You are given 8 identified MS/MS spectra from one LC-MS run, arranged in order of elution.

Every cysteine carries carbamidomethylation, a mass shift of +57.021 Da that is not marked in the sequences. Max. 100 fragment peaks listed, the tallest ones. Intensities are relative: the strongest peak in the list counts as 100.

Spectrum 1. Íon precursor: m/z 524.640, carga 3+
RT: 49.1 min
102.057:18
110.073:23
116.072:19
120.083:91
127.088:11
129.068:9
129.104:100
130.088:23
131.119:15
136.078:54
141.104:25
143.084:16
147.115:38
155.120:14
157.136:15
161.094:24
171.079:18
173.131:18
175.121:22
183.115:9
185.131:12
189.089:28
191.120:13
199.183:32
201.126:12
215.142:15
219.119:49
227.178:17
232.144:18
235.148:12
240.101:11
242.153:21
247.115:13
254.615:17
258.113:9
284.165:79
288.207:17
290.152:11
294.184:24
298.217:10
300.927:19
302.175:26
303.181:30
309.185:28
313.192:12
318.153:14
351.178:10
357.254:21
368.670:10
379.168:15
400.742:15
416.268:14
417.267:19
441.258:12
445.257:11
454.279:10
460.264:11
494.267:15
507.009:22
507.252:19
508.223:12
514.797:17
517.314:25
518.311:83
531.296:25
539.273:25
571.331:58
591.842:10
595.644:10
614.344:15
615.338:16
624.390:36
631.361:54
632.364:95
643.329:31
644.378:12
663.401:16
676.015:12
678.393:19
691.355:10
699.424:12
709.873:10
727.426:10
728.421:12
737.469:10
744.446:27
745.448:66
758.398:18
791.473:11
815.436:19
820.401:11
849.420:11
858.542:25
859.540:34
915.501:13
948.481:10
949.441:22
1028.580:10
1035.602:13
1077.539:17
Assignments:
| m/z | ion |
|---|---|
| 175.121 | y1 +R |
| 288.207 | y2 +I |
| 571.331 | y5 +GPE |
| 699.424 | y6 +K |
| 400.742 | y7++ +T |
| 915.501 | y8 +D |
| 1028.580 | y9 +L |
| 514.797 | y9++ |
| 663.401 | y12++ +AIL |
| 247.115 | b2 +M(ox)V |
| 318.153 | b3 +A |
| 183.115 | b2-CH4SO |
| 219.119 | a2 |
| 102.057 | E immonium |
Likeliest peptide: M(ox)VAILLDTKGPEIR
Estimated confidence: 90%
Probably co-isolated: STLLNTLAGR (2+, m/z 523.31): b2 189.089, y2 232.144, b3 302.175, y3 303.181, y4 416.268, y5 517.314, y6 631.361, y7 744.446

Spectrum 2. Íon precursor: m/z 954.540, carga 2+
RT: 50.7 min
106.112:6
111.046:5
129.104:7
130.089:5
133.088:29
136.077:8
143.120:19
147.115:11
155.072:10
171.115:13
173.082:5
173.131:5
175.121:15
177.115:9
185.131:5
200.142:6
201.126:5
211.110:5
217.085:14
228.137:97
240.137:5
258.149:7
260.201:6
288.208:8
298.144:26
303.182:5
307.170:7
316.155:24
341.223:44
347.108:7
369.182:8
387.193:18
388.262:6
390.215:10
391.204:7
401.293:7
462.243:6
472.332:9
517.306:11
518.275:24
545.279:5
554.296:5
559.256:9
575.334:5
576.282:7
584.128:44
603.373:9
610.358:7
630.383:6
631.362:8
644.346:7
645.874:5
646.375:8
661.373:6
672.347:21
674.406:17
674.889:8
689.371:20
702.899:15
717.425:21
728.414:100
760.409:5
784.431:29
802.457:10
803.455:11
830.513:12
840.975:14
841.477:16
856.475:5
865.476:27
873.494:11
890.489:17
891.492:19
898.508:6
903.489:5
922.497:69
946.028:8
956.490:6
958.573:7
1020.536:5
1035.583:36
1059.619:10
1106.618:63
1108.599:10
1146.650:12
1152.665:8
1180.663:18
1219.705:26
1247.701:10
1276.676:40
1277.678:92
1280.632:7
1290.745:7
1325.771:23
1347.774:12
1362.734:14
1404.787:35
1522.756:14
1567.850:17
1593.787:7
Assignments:
| m/z | ion |
|---|---|
| 175.121 | y1 +R |
| 303.182 | y3 +GA |
| 390.215 | y4 +S |
| 518.275 | y6 +GA |
| 631.362 | y7 +I |
| 728.414 | y8 +P |
| 865.476 | y9 +H |
| 922.497 | y10 +G |
| 1035.583 | y11 +L |
| 1106.618 | y12 +A |
| 1219.705 | y13 +I |
| 610.358 | y13++ |
| 1290.745 | y14 +A |
| 645.874 | y14++ |
| 1347.774 | y15 +G |
| 1404.787 | y16 +G |
| 702.899 | y16++ |
| 1567.850 | y17 +Y |
| 784.431 | y17++ |
| 840.975 | y18++ +I |
| 228.137 | b2 +LN |
| 341.223 | b3 +I |
| 689.371 | b7 |
| 802.457 | b8 +I |
| 873.494 | b9 +A |
| 1180.663 | b12 +LGH |
| 803.455 | b17++ |
| 211.110 | b2-NH3 |
| 672.347 | b7-NH3 |
| 856.475 | b9-NH3 |
| 200.142 | a2 |
| 661.373 | a7 |
| 1152.665 | a12 |
| 946.028 | p-NH3++ |
| 143.120 | int LG-CO |
| 171.115 | int LG |
| 185.131 | int AI |
| 391.204 | int NIY |
| 136.077 | Y immonium |
| 646.375 | y14++ 13C |
| 841.477 | y18++ 13C |
Likeliest peptide: LNIYGGAIALGHPIGASGAR
Estimated confidence: 99%
Probably co-isolated: DSIACDTSTQLSLEQIK (2+, m/z 954.97): y1 147.115, y2 260.201, b3 316.155, b4 387.193, y3 388.262, y4 517.306, y6 717.425, y7 830.513, y8 958.573, y9 1059.619, y10 1146.650, y11 1247.701, y12 1362.734, y13 1522.756

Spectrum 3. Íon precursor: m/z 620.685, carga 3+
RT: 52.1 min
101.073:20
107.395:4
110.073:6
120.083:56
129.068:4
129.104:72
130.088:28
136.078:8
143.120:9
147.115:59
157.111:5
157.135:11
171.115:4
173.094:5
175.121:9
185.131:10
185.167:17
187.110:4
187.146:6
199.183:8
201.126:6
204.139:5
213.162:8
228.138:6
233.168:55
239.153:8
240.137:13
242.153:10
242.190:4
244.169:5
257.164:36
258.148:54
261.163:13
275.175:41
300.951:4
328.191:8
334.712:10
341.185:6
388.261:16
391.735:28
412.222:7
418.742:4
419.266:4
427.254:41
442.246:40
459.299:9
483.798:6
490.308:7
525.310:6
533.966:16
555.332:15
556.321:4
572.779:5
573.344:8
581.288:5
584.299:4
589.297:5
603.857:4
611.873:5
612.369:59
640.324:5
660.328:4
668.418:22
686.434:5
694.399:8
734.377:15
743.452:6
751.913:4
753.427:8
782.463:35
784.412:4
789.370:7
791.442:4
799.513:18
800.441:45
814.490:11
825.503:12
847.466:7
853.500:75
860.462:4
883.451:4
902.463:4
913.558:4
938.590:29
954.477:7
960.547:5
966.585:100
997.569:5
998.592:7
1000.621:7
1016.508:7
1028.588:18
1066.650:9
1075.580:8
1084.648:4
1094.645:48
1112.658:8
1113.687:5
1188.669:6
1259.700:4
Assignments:
| m/z | ion |
|---|---|
| 147.115 | y1 +K |
| 419.266 | y4 +GSK |
| 490.308 | y5 +A |
| 734.377 | y7 +DE |
| 847.466 | y8 +L |
| 960.547 | y9 +L |
| 1075.580 | y10 +D |
| 1188.669 | y11 +I |
| 1259.700 | y12 +A |
| 694.399 | y13++ +K |
| 751.913 | y14++ +D |
| 800.441 | y15++ +P |
| 533.966 | y15+++ |
| 261.163 | b2 +FL |
| 129.104 | y1-H2O |
| 130.088 | y1-NH3 |
| 791.442 | y15-H2O++ |
| 784.412 | b15-H2O++ |
| 233.168 | a2 |
| 341.185 | int PDK |
| 412.222 | int PDKA |
| 525.310 | int PDKAI |
| 120.083 | F immonium |
Likeliest peptide: FLPDKAIDLLDEAGSKK
Estimated confidence: 99%

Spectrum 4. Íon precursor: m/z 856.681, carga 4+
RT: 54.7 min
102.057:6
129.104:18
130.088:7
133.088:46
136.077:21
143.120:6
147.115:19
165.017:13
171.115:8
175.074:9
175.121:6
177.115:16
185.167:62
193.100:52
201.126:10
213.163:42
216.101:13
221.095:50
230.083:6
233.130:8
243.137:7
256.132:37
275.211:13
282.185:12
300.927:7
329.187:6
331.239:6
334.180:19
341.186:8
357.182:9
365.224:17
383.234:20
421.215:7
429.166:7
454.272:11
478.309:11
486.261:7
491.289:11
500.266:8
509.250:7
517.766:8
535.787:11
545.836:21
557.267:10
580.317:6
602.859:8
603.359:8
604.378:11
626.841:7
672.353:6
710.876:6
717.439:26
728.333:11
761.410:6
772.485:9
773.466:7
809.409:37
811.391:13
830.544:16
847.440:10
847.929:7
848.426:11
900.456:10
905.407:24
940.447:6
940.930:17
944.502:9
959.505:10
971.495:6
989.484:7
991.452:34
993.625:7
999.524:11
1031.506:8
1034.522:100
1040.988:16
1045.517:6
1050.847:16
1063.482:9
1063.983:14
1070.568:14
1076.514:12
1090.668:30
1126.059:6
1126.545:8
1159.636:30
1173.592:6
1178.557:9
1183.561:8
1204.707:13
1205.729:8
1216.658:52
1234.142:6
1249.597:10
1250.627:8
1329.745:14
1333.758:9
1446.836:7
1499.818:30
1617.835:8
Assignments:
| m/z | ion |
|---|---|
| 147.115 | y1 +K |
| 275.211 | y2 +K |
| 491.289 | y4 +TD |
| 604.378 | y5 +I |
| 830.544 | y7 +IL |
| 993.625 | y8 +Y |
| 1090.668 | y9 +P |
| 545.836 | y9++ |
| 1204.707 | y10 +N |
| 602.859 | y10++ |
| 1333.758 | y11 +E |
| 1446.836 | y12 +L |
| 773.466 | y13++ +V |
| 221.095 | b2 +GY |
| 334.180 | b3 +L |
| 421.215 | b4 +S |
| 129.104 | y1-H2O |
| 130.088 | y1-NH3 |
| 940.447 | b8-H2O |
| 193.100 | a2 |
| 329.187 | int LSQ |
| 357.182 | int LEN |
| 102.057 | E immonium |
| 136.077 | Y immonium |
| 603.359 | y10++ 13C |
Likeliest peptide: GYLSQYM(ox)VTDNDKM(ox)EAVLENPYILITDKK
Estimated confidence: 90%

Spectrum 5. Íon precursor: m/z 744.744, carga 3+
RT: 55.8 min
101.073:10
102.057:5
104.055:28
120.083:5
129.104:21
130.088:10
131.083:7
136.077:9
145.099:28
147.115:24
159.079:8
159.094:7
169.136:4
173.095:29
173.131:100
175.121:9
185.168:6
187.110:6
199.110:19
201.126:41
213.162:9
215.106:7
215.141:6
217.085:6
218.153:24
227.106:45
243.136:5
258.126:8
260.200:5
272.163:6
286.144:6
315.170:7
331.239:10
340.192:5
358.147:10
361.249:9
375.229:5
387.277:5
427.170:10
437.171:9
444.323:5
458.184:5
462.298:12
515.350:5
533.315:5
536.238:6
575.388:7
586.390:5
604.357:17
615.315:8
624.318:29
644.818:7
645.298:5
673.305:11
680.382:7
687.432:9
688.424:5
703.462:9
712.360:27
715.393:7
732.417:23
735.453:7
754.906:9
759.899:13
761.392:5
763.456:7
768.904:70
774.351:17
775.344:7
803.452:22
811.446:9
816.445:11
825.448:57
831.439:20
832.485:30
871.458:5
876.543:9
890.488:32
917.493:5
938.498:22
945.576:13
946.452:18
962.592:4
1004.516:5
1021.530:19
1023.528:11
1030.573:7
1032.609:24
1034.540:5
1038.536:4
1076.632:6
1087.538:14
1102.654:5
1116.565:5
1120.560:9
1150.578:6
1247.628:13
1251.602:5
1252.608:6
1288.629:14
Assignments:
| m/z | ion |
|---|---|
| 147.115 | y1 +K |
| 260.200 | y2 +I |
| 361.249 | y3 +T |
| 462.298 | y4 +T |
| 575.388 | y5 +L |
| 832.485 | y7 +EQ |
| 945.576 | y8 +I |
| 1032.609 | y9 +S |
| 1030.573 | y18++ |
| 173.095 | b2 +TA |
| 871.458 | b8 |
| 1087.538 | b10 +SE |
| 129.104 | y1-H2O |
| 130.088 | y1-NH3 |
| 145.099 | a2 |
| 101.073 | Q immonium |
| 102.057 | E immonium |
Likeliest peptide: TALDNDKISEISIEQLTTIK
Estimated confidence: 99%

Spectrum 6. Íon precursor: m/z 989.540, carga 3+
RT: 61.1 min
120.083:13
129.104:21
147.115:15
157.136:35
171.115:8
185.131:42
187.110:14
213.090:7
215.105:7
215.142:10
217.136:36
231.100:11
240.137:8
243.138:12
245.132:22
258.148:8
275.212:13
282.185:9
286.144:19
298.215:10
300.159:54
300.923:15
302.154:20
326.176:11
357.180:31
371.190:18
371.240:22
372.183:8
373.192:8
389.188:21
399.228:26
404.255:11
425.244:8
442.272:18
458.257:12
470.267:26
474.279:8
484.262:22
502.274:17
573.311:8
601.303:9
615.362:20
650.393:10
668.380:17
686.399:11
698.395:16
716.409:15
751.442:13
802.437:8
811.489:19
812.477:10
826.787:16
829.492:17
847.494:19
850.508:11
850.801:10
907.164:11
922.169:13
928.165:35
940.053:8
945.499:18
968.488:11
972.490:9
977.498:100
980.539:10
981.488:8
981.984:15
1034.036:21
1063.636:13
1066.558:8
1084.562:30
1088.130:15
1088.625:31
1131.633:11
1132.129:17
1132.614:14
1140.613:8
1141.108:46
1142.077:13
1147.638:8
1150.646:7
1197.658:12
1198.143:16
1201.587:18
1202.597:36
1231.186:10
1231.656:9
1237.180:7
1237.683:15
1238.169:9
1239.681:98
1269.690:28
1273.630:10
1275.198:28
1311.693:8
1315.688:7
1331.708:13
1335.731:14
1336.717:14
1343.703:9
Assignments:
| m/z | ion |
|---|---|
| 147.115 | y1 +K |
| 275.212 | y2 +K |
| 404.255 | y3 +E |
| 650.393 | y5 +FV |
| 751.442 | y6 +T |
| 850.508 | y7 +V |
| 1063.636 | y10 +GGV |
| 1150.646 | y11 +S |
| 977.498 | y19++ |
| 1034.036 | y20++ +L |
| 1084.562 | y21++ +T |
| 1141.108 | y22++ +L |
| 1197.658 | y23++ +I |
| 1269.690 | y25++ +GS |
| 928.165 | y27+++ +PF |
| 185.131 | b2 +AL |
| 282.185 | b3 +P |
| 573.311 | b6 +FGS |
| 686.399 | b7 +I |
| 129.104 | y1-H2O |
| 945.499 | y19-CH4SO++ |
| 968.488 | y19-H2O++ |
| 1237.683 | y25-CH4SO++ |
| 668.380 | b7-H2O |
| 157.136 | a2 |
| 240.137 | int GSI-H2O |
| 258.148 | int GSI |
| 302.154 | int PFG |
| 389.188 | int PFGS |
| 502.274 | int PFGSI |
| 120.083 | F immonium |
Likeliest peptide: ALPFGSILTLPATGSEM(ox)NSGGVVTFVEKK
Estimated confidence: 99%

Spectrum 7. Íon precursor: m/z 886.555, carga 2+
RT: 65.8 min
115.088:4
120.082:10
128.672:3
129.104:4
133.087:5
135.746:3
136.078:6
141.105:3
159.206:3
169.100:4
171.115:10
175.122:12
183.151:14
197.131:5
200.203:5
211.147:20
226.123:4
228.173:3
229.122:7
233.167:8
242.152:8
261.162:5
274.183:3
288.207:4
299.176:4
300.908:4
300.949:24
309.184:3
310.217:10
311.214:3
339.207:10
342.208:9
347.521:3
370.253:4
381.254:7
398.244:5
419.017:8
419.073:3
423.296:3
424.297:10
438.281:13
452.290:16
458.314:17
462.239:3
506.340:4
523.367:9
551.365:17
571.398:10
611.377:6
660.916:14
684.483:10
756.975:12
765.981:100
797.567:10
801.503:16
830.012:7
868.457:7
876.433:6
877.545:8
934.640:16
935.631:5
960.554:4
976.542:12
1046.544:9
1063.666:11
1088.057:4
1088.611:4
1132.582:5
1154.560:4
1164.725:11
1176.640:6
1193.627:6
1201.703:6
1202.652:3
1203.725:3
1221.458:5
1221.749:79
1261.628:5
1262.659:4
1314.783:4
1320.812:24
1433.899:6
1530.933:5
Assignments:
| m/z | ion |
|---|---|
| 175.122 | y1 +R |
| 288.207 | y2 +L |
| 458.314 | y4 +GL |
| 571.398 | y5 +L |
| 684.483 | y6 +L |
| 797.567 | y7 +L |
| 934.640 | y8 +H |
| 1063.666 | y9 +E |
| 1164.725 | y10 +T |
| 1221.749 | y11 +G |
| 611.377 | y11++ |
| 1320.812 | y12 +V |
| 660.916 | y12++ |
| 1433.899 | y13 +L |
| 1530.933 | y14 +P |
| 765.981 | y14++ |
| 801.503 | y15++ +A |
| 830.012 | y16++ +G |
| 171.115 | b2 +LG |
| 242.152 | b3 +A |
| 339.207 | b4 +P |
| 452.290 | b5 +L |
| 551.365 | b6 +V |
| 1088.611 | b11 |
| 1201.703 | b12 +L |
| 1314.783 | b13 +L |
| 1203.725 | y11-H2O |
| 756.975 | y14-H2O++ |
| 311.214 | a4 |
| 424.297 | a5 |
| 523.367 | a6 |
| 877.545 | p-H2O++ |
| 141.105 | int AP-CO |
| 169.100 | int AP |
| 183.151 | int PL-CO |
| 211.147 | int PL |
| 226.123 | int GAP |
| 310.217 | int PLV |
| 381.254 | int APLV |
Likeliest peptide: LGAPLVGTEHLLLGLLR
Estimated confidence: 99%

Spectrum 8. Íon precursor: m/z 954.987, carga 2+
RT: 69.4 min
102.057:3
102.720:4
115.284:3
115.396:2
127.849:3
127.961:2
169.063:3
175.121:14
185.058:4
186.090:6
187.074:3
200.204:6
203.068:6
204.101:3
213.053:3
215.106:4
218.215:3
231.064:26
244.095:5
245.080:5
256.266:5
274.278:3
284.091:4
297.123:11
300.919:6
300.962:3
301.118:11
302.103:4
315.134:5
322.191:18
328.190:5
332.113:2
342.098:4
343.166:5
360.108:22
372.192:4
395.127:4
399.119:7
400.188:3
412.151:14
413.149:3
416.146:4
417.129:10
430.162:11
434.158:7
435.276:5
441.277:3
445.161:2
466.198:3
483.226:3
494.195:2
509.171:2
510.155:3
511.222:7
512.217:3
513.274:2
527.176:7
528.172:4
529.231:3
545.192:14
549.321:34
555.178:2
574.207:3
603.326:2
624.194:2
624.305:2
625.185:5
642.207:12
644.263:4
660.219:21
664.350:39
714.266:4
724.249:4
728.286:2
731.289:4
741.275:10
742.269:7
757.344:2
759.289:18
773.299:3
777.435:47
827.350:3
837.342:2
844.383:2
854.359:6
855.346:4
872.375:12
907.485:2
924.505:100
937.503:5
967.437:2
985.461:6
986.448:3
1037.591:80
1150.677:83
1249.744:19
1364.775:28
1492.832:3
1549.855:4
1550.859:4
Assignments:
| m/z | ion |
|---|---|
| 175.121 | y1 +R |
| 322.191 | y2 +F |
| 435.276 | y3 +I |
| 549.321 | y4 +N |
| 664.350 | y5 +D |
| 777.435 | y6 +I |
| 924.505 | y7 +F |
| 1037.591 | y8 +L |
| 1150.677 | y9 +L |
| 1249.744 | y10 +V |
| 1364.775 | y11 +D |
| 1492.832 | y12 +Q |
| 1549.855 | y13 +G |
| 231.064 | b2 +DD |
| 360.108 | b3 +E |
| 417.129 | b4 +G |
| 545.192 | b5 +Q |
| 660.219 | b6 +D |
| 759.289 | b7 +V |
| 872.375 | b8 +L |
| 985.461 | b9 +L |
| 907.485 | y7-NH3 |
| 213.053 | b2-H2O |
| 342.098 | b3-H2O |
| 399.119 | b4-H2O |
| 527.176 | b5-H2O |
| 642.207 | b6-H2O |
| 741.275 | b7-H2O |
| 742.269 | b7-NH3 |
| 854.359 | b8-H2O |
| 855.346 | b8-NH3 |
| 203.068 | a2 |
| 332.113 | a3 |
| 731.289 | a7 |
| 844.383 | a8 |
| 169.063 | int EG-H2O |
| 186.090 | int GQ |
| 187.074 | int EG |
| 215.106 | int DV |
| 244.095 | int QD |
| 245.080 | int DE |
| 284.091 | int DEG-H2O |
| 297.123 | int EGQ-H2O |
| 301.118 | int GQD |
| 302.103 | int DEG |
| 315.134 | int EGQ |
| 328.190 | int DVL |
| 343.166 | int QDV |
| 400.188 | int GQDV |
| 430.162 | int DEGQ |
| 441.277 | int DVLL |
| 102.057 | E immonium |
| 1550.859 | y13 13C |
Likeliest peptide: DDEGQDVLLFIDNIFR
Estimated confidence: 99%

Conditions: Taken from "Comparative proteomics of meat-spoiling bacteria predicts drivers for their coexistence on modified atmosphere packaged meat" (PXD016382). Conditions of this sample: material: bacterial cells; medium: meat simulation medium; time: exponential growth phase. Enzyme used for proteolysis: trypsin. For these measurements the instrument was Q Exactive HF-X and fragmentation was done by HCD.